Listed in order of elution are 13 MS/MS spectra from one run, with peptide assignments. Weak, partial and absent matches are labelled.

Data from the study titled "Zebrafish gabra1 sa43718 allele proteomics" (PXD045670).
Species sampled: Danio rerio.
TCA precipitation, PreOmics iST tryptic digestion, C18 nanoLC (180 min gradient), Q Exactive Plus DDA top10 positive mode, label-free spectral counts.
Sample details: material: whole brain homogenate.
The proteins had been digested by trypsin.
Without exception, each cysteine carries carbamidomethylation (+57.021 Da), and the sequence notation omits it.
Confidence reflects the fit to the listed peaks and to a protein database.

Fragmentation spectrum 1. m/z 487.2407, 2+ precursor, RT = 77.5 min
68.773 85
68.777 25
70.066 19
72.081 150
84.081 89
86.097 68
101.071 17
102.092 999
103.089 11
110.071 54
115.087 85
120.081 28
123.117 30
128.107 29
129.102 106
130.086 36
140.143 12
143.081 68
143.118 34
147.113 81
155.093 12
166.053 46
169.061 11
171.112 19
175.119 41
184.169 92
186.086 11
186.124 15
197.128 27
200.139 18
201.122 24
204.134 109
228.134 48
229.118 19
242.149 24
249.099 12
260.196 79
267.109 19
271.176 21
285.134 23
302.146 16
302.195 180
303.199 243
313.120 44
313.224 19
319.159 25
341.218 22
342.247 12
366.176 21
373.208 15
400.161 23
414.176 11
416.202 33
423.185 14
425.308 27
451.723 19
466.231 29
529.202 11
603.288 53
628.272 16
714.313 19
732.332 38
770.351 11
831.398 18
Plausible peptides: {"AAVEHFDGK": 0.99}
Theoretical neutral mass: 972.4665 Da
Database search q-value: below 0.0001
Stretches of unproven order: none
Peak assignments: imm(V) = 72.081, imm(K-NH3) = 84.081, imm(H) = 110.071, a(2) = 115.087, imm(F) = 120.081, y(1)-H2O = 129.102, y(1)-NH3 = 130.086, b(2) = 143.081, y(1) = 147.113, y(2)-H2O = 186.124, y(2) = 204.134, b(3) = 242.149, y(5)(2+) = 302.146, y(3) = 319.159, VEH internal = 366.176, HFD internal = 400.161, EHF internal = 414.176, y(7)(2+) = 416.202, y(8)(2+) = 451.723, y(4) = 466.231, EHFD internal = 529.202, y(5) = 603.288, y(6)-H2O = 714.313, y(6) = 732.332, b(7) = 770.351, y(7) = 831.398

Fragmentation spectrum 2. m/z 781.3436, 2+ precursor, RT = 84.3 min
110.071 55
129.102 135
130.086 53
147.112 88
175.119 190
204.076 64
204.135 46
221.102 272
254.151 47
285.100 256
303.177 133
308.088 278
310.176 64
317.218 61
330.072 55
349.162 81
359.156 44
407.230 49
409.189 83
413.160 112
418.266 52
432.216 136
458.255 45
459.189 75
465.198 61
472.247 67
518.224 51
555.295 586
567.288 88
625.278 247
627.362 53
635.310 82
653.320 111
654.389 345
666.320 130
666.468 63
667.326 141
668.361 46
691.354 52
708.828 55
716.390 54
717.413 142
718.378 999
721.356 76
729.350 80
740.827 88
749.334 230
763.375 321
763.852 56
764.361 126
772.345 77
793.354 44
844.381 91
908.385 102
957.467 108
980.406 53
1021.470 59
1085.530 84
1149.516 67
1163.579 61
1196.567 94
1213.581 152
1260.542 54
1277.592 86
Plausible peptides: {"M(ox)HQQIDM(ox)VDEQR": 0.99}
Theoretical neutral mass: 1560.6661 Da
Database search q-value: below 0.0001
Stretches of unproven order: M1-H2, M7-D9
Peak assignments: imm(H) = 110.071, y(1) = 175.119, b(2)-CH4SO = 221.102, b(2) = 285.100, y(2) = 303.177, b(3)-CH4SO = 349.162, b(3) = 413.160, y(3) = 432.216, y(6)-CH4SO = 729.350, precursor-H2O(2+) = 772.345, y(6) = 793.354, y(7)-CH4SO = 844.381, y(7) = 908.385, y(8)-CH4SO = 957.467, y(8) = 1021.470, y(9) = 1149.516, y(10)-CH4SO = 1213.581, y(10)-NH3 = 1260.542, y(10) = 1277.592

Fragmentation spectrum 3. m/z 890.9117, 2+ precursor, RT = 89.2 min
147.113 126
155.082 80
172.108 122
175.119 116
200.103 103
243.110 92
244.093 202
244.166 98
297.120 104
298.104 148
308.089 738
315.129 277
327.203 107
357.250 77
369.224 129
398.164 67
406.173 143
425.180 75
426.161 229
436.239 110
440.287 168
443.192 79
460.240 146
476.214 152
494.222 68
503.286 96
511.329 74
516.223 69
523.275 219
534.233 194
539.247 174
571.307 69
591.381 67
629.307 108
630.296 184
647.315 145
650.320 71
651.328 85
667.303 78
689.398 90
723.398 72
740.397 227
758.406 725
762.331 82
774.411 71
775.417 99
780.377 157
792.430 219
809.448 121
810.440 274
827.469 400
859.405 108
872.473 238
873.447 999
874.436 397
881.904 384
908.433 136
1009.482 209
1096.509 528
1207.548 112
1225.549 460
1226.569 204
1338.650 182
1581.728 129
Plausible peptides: {"QADQLESTQEQSSTTK": 0.99}
Theoretical neutral mass: 1779.8123 Da
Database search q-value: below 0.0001
Stretches of unproven order: Q1-A2, S13-T15
Peak assignments: y(1) = 147.113, a(2) = 172.108, b(2) = 200.103, b(3)-H2O = 297.120, b(3)-NH3 = 298.104, b(3) = 315.129, b(4)-H2O = 425.180, b(4)-NH3 = 426.161, y(4) = 436.239, b(4) = 443.192, y(5) = 523.275, b(5)-NH3 = 539.247, y(6) = 651.328, b(6)-H2O = 667.303, y(7) = 780.377, precursor-H2O(2+) = 881.904, y(8) = 908.433, y(9) = 1009.482, y(10) = 1096.509, y(11)-H2O = 1207.548, y(11) = 1225.549, y(12) = 1338.650, y(14) = 1581.728

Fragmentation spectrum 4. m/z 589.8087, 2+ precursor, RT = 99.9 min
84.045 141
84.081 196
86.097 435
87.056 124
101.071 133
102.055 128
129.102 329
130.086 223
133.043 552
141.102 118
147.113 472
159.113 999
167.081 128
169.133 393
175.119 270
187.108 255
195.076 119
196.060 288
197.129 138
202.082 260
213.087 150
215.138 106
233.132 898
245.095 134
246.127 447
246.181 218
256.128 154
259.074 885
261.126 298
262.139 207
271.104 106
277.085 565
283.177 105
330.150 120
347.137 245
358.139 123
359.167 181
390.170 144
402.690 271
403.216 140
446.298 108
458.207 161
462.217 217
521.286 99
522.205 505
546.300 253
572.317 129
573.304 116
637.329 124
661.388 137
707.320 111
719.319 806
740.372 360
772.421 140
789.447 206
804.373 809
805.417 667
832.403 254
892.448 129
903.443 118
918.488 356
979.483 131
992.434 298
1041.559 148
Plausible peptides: {"M(ox)LEQNTSIVK": 0.99}
Theoretical neutral mass: 1177.6013 Da
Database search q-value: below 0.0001
Stretches of unproven order: M1-L2, N5-T6, S7-I8
Peak assignments: imm(E-H2O) = 84.045, imm(K-NH3) = 84.081, imm(L/I) = 86.097, imm(N) = 87.056, imm(Q) = 101.071, imm(E) = 102.055, y(1)-H2O = 129.102, y(1)-NH3 = 130.086, y(1) = 147.113, b(2)-CH4SO = 197.129, a(2) = 233.132, y(2) = 246.181, b(2) = 261.126, b(3) = 390.170, y(4) = 446.298, y(6) = 661.388, y(7)-NH3 = 772.421, y(7) = 789.447, y(8) = 918.488
Looks chimeric with: SVCLGAEAEDK (2+, m/z 589.77): b(2) = 187.108, y(2) = 262.139, b(3) = 347.137, y(4) = 462.217, y(7) = 719.319, y(8) = 832.403, y(9) = 992.434

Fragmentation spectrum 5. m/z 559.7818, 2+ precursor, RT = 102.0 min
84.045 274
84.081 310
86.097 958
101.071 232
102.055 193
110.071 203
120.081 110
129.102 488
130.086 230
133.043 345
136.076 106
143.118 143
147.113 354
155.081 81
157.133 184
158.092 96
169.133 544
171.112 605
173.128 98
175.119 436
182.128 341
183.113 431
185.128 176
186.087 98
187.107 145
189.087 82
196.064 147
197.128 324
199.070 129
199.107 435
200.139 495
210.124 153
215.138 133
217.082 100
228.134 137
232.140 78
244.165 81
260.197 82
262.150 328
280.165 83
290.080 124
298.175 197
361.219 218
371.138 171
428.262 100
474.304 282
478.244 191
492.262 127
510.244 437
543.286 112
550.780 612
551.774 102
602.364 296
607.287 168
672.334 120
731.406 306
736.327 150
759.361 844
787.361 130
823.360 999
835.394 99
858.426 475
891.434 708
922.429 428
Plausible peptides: {"QVCEQLVSR": 0.90}
Theoretical neutral mass: 1117.5550 Da
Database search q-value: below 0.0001
Stretches of unproven order: Q1-V2
Peak assignments: imm(E-H2O) = 84.045, imm(L/I) = 86.097, a(1) = 101.071, imm(E) = 102.055, imm(C(cam)) = 133.043, y(1)-NH3 = 158.092, y(1) = 175.119, a(2) = 200.139, b(2)-H2O = 210.124, b(2) = 228.134, y(2) = 262.150, y(3) = 361.219, b(3)-NH3 = 371.138, y(4) = 474.304, precursor-H2O(2+) = 550.780, y(5) = 602.364, y(6) = 731.406, y(7) = 891.434
Looks chimeric with: TPVSEDM(ox)LGR (2+, m/z 560.77): b(2) = 199.107, y(2) = 232.140, b(3) = 298.175, y(4) = 492.262, y(5) = 607.287, y(6) = 736.327, y(7) = 823.360, y(8) = 922.429

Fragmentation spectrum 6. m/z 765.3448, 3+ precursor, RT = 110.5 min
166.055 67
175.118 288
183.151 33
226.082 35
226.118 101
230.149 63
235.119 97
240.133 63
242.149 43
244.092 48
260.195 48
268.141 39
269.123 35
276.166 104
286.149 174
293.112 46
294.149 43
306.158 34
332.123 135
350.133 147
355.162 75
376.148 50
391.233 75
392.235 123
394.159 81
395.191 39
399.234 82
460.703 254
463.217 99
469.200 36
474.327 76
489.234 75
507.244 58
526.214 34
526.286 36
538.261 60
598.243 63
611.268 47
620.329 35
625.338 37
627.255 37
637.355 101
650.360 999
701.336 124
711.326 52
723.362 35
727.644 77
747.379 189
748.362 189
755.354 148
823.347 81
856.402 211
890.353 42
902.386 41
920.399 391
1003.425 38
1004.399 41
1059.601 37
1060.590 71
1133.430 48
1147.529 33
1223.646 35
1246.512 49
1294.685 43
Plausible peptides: {"IPQENEYENEKPPDSETKM(ox)": 0.99}
Theoretical neutral mass: 2293.0056 Da
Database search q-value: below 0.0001
Stretches of unproven order: P2-E6, Y7-E8, N9-E10, P13-D14, S15-E16
Peak assignments: y(1) = 166.055, a(2) = 183.151, y(2)-CH4SO = 230.149, y(2) = 294.149, y(3) = 395.191, y(8)(2+) = 460.703, y(5) = 611.268, b(6) = 711.326, y(18)(3+) = 727.644, y(7) = 823.347, y(8)-CH4SO = 856.402, y(8)-H2O = 902.386, y(8) = 920.399, b(8) = 1003.425, b(10) = 1246.512

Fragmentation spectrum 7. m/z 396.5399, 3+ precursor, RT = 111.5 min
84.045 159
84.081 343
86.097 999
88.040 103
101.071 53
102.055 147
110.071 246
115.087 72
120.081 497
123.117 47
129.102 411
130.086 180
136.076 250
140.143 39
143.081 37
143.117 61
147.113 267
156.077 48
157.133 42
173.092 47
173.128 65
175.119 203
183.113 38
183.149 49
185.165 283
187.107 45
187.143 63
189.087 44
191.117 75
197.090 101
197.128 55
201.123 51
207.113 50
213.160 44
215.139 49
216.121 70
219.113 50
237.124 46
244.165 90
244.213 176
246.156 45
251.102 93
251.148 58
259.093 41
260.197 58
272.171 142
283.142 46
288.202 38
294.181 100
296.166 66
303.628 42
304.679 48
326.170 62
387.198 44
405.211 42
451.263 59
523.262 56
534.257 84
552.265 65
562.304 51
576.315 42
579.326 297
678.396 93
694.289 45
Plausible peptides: {"GLHQSIEEFK": 0.90}
Theoretical neutral mass: 1186.5982 Da
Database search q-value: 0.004
Stretches of unproven order: G1-S5
Peak assignments: imm(E-H2O) = 84.045, imm(K-NH3) = 84.081, imm(L/I) = 86.097, imm(Q) = 101.071, imm(E) = 102.055, imm(H) = 110.071, imm(F) = 120.081, y(1)-H2O = 129.102, y(1)-NH3 = 130.086, a(2) = 143.117, y(1) = 147.113, y(2) = 294.181, y(3)-H2O = 405.211, b(5) = 523.262, y(4)-H2O = 534.257, y(4) = 552.265

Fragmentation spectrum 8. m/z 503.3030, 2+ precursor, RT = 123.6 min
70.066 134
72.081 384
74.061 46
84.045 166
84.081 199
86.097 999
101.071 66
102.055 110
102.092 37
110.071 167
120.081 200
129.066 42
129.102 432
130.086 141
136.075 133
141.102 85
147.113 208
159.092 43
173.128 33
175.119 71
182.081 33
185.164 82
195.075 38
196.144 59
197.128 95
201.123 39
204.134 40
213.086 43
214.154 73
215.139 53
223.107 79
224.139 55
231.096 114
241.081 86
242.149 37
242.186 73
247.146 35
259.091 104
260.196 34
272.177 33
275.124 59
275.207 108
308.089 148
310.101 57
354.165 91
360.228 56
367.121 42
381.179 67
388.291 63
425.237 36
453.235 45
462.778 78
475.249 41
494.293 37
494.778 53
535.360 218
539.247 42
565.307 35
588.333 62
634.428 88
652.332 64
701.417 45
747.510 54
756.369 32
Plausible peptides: {"EELVFLKK": 0.99}
Theoretical neutral mass: 1004.5906 Da
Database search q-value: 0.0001
Stretches of unproven order: none
Peak assignments: imm(V) = 72.081, imm(E-H2O) = 84.045, imm(K-NH3) = 84.081, imm(L/I) = 86.097, a(1) = 102.055, imm(F) = 120.081, y(1)-H2O = 129.102, y(1)-NH3 = 130.086, y(1) = 147.113, a(2) = 231.096, b(2)-H2O = 241.081, LK internal = 242.186, b(2) = 259.091, y(2) = 275.207, b(3)-H2O = 354.165, LVF internal = 360.228, y(3) = 388.291, b(4)-H2O = 453.235, precursor-H2O(2+) = 494.293, y(4) = 535.360, y(5) = 634.428, y(6) = 747.510

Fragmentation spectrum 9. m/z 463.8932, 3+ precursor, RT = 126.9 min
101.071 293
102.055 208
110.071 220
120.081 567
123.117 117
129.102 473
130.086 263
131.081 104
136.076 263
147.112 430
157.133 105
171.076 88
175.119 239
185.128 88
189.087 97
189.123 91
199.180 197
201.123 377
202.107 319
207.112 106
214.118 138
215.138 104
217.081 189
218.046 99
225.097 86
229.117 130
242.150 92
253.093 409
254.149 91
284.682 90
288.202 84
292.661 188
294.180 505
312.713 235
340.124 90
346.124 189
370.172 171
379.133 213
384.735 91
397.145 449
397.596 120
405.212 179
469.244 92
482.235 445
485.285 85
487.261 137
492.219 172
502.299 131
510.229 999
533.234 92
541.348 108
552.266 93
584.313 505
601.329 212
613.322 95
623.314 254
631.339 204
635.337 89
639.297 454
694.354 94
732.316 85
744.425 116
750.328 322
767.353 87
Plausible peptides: {"DHSGLLQSEEFK": 0.99}
Theoretical neutral mass: 1388.6572 Da
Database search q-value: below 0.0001
Stretches of unproven order: D1-H2
Peak assignments: imm(Q) = 101.071, imm(E) = 102.055, imm(H) = 110.071, imm(F) = 120.081, y(1)-H2O = 129.102, y(1)-NH3 = 130.086, y(1) = 147.112, SE-CO internal = 189.087, SE internal = 217.081, a(2) = 225.097, LQ internal = 242.150, b(2) = 253.093, y(2) = 294.180, b(3) = 340.124, SEE internal = 346.124, b(4)-H2O = 379.133, b(4) = 397.145, y(3)-H2O = 405.212, a(5) = 482.235, b(5)-H2O = 492.219, b(5) = 510.229, y(4) = 552.266, b(6) = 623.314, y(5) = 639.297, y(6)-NH3 = 750.328, y(6) = 767.353

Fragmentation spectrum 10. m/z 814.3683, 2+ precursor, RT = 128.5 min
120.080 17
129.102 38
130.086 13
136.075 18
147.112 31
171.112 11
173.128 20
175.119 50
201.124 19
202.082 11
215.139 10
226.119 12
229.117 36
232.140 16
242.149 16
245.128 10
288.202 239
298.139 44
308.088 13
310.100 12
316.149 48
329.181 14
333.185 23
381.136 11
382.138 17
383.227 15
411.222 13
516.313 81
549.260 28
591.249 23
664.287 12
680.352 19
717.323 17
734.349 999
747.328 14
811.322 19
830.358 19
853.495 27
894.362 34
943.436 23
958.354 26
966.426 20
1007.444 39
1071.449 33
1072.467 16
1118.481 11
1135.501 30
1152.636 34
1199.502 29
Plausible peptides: {"IDSIQLM(ox)M(ox)DSETGR": 0.99}
Theoretical neutral mass: 1626.7229 Da
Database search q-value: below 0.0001
Stretches of unproven order: I1-D2, S10-E11
Peak assignments: y(1) = 175.119, a(2) = 201.124, b(2) = 229.117, y(2) = 232.140, b(3)-H2O = 298.139, b(3) = 316.149, y(3) = 333.185, b(4)-H2O = 411.222, y(5) = 549.260, y(10)-H2O(2+) = 591.249, y(6) = 664.287, y(7)-CH4SO = 747.328, y(7) = 811.322, y(8)-CH4SO = 894.362, y(8) = 958.354, y(9)-CH4SO = 1007.444, y(9) = 1071.449, y(10)-CH4SO = 1135.501, y(10) = 1199.502

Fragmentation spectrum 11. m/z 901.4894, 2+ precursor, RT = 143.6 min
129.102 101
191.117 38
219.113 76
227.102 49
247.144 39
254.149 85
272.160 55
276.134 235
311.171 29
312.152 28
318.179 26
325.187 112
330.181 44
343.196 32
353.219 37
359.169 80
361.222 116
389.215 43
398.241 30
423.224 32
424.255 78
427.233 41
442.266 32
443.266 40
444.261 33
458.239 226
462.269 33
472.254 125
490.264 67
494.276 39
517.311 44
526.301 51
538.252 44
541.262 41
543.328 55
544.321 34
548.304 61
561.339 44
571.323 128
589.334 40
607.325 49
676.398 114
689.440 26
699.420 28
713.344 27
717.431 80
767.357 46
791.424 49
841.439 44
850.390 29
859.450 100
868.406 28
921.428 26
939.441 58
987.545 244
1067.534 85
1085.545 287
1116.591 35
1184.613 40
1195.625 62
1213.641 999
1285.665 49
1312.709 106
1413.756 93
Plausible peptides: unknown

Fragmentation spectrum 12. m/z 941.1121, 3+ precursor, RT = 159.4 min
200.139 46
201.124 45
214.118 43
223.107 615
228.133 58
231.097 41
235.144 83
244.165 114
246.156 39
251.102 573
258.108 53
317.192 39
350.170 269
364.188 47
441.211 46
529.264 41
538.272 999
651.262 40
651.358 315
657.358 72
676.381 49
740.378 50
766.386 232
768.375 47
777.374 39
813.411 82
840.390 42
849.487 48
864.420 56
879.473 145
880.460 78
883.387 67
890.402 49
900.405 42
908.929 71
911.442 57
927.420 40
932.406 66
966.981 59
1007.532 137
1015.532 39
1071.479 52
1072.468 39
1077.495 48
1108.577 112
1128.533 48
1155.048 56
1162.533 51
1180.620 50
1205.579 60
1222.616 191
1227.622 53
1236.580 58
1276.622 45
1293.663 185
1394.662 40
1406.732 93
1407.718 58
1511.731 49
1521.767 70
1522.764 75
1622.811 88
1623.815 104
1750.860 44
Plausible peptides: {"SYVYTEEQAQTDLANTQIDIPHER": 0.99}
Theoretical neutral mass: 2820.3202 Da
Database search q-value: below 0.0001
Stretches of unproven order: S1-Y2, T5-Q8, P21-R24
Peak assignments: a(2) = 223.107, TE internal = 231.097, b(2) = 251.102, EQ internal = 258.108, b(3) = 350.170, VYT internal = 364.188, y(4) = 538.272, y(5) = 651.358, y(6) = 766.386, y(7) = 879.473, y(16)(2+) = 911.442, y(17)-NH3(2+) = 966.981, y(8) = 1007.532, b(9) = 1071.479, y(9) = 1108.577, y(20)(2+) = 1155.048, y(10)-NH3 = 1205.579, y(10) = 1222.616, y(21)(2+) = 1236.580, y(11)-NH3 = 1276.622, y(11) = 1293.663, y(12) = 1406.732, y(13) = 1521.767, y(13)+i = 1522.764, y(14) = 1622.811, y(14)+i = 1623.815, y(15) = 1750.860

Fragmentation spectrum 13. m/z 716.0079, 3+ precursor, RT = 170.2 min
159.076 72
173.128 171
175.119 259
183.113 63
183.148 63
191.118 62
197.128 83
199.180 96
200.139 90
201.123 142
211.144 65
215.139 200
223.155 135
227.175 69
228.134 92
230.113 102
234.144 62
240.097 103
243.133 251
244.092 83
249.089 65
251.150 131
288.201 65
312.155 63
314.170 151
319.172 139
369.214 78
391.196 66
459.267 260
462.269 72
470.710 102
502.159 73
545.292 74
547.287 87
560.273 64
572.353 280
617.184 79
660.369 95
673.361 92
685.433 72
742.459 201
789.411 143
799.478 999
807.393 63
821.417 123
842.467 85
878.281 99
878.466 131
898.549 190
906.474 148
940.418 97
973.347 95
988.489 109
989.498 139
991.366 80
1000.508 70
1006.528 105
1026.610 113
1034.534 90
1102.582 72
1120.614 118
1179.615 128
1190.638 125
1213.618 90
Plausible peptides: {"ENEM(ox)DENLEQVGGIIGNLR": 0.99}
Theoretical neutral mass: 2145.0008 Da
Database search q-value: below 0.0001
Stretches of unproven order: E1-N2, E3-N7, G16-N17
Peak assignments: y(1) = 175.119, GGI internal = 228.134, b(2) = 244.092, y(2) = 288.201, y(4) = 459.267, b(4)-H2O = 502.159, y(5) = 572.353, b(5)-H2O = 617.184, y(6) = 685.433, y(7) = 742.459, y(8) = 799.478, b(7) = 878.281, y(9) = 898.549, b(8)-H2O = 973.347, b(8) = 991.366, y(10) = 1026.610